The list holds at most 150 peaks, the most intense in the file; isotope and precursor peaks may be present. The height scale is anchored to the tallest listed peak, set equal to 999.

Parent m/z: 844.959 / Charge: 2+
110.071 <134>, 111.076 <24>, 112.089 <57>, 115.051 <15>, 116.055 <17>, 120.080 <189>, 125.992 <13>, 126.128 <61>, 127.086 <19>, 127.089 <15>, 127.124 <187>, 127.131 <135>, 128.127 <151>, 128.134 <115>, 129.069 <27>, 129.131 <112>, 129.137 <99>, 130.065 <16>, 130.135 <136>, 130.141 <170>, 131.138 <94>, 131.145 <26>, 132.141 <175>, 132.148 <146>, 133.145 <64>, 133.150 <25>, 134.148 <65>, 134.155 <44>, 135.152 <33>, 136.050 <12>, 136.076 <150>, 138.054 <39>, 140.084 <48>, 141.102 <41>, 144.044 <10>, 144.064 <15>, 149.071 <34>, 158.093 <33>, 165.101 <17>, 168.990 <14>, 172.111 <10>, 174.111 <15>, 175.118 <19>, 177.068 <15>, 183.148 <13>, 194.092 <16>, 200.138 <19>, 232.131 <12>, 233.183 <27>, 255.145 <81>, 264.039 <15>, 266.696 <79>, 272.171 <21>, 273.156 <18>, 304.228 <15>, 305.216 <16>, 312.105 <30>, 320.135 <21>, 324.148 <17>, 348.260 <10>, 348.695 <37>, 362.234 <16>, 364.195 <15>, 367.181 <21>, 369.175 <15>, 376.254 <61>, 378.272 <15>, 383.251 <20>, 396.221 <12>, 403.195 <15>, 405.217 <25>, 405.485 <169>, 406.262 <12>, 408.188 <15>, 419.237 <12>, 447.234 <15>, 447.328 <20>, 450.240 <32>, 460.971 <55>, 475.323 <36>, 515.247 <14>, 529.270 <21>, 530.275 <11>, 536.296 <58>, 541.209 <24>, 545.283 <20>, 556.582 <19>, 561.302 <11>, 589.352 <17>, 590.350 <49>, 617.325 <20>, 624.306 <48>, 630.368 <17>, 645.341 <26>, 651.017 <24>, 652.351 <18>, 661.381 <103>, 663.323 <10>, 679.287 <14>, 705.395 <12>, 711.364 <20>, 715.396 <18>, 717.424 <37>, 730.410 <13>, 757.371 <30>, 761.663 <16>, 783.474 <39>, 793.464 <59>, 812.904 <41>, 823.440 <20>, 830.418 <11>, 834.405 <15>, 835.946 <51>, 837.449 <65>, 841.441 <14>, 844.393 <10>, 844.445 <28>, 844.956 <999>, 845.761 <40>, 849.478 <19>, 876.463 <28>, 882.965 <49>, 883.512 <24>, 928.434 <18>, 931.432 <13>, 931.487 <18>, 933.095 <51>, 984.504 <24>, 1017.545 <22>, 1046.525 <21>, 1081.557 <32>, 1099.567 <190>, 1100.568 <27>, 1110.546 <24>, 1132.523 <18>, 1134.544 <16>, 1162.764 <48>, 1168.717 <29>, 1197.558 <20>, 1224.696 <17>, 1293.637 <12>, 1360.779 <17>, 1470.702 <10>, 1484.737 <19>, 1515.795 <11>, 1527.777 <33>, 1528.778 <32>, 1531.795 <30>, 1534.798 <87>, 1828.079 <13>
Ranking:
  [TMTpro]-AVDAPPSSVTSTPR (prob. 0.99)
Modifications: a TMTpro tag on the N-terminus; Molecular formula: C66[13C]7H122N18[15N]2O25; Calculated mass: 1687.9066 Da; Protein: CAP-Gly domain-containing linker protein 3 (CLIP3, Q96DZ5); Observed mass: 1687.903 Da; Residues the ladder does not order: P6-V9, T10-T12
Explained peaks:
- 126.128: reporter ion
- 127.124: reporter ion
- 127.131: reporter ion
- 128.127: reporter ion
- 128.134: reporter ion
- 129.131: reporter ion
- 129.137: reporter ion
- 130.135: reporter ion
- 130.141: reporter ion
- 131.138: reporter ion
- 131.145: reporter ion
- 132.141: reporter ion
- 132.148: reporter ion
- 133.145: reporter ion
- 133.150: reporter ion
- 134.148: reporter ion
- 134.155: reporter ion
- 135.152: reporter ion
- 158.093: y(1)-17
- 175.118: y(1)
- 255.145: y(2)-17
- 272.171: y(2)
- 305.216: cleaved tag
- 348.260: a(1)
- 369.175: int. PPSS
- 376.254: b(1)
- 447.328: a(2)
- 475.323: b(2)
- 561.302: y(5)
- 590.350: b(3)
- 661.381: b(4)
- 835.946: precursor-18^2
- 844.956: precursor^2
- 931.487: y(9)
- 1081.557: y(11)-18
- 1099.567: y(11)
- 1100.568: y(11)+i
- 1197.558: y(12)-17

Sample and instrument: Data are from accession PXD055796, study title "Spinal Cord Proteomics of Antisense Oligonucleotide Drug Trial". The specimen is from Homo sapiens. Experimental condition: run type: fraction series; material: spinal cord tissue; extract: high-pH reversed-phase peptide fraction; fraction: 60. Enzyme used for proteolysis: trypsin. Fragmentation by HCD; spectra measured on Orbitrap Astral.